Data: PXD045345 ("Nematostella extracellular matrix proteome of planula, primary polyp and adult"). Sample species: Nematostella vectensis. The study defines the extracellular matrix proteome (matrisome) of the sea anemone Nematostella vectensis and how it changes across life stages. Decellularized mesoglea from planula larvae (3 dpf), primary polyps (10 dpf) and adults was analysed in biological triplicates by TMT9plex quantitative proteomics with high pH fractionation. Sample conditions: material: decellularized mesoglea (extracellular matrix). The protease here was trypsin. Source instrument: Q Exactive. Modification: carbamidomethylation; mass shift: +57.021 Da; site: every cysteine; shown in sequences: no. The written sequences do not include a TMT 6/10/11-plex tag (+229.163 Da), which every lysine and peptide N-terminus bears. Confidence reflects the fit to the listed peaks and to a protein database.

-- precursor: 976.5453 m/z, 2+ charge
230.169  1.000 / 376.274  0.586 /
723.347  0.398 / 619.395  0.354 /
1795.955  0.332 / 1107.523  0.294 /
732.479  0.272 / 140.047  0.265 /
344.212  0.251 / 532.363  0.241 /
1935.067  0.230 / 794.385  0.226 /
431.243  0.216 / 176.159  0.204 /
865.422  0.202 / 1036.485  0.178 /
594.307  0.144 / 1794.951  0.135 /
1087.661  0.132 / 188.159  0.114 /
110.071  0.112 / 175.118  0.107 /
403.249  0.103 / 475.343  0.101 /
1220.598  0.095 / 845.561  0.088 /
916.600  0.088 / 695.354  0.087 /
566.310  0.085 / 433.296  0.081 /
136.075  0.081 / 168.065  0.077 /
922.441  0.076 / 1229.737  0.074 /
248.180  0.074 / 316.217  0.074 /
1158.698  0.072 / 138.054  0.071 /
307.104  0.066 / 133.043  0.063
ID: NSYEAAGNAILSGVK
P(correct): 0.99
Modified residues: only the fixed ones | Calculated monoisotopic mass: 1951.0780 Da | Mass error: -1.0 ppm | Explained intensity: 74% | Species: Nematostella vectensis | Peptide ends: one end was not made by the enzyme | Order not fixed by the main ion series: none
Identified fragments: 136.075 is Y immonium, 230.169 is whole tag, 316.217 is a1, 344.212 is b1, 376.274 is y1, 403.249 is a2, 431.243 is b2, 475.343 is y2, 532.363 is y3, 566.310 is a3, 594.307 is b3, 619.395 is y4, 695.354 is a4, 723.347 is b4, 732.479 is y5, 794.385 is b5, 845.561 is y6, 865.422 is b6, 916.600 is y7, 922.441 is b7, 1036.485 is b8, 1087.661 is y9, 1107.523 is b9, 1158.698 is y10, 1220.598 is b10, 1229.737 is y11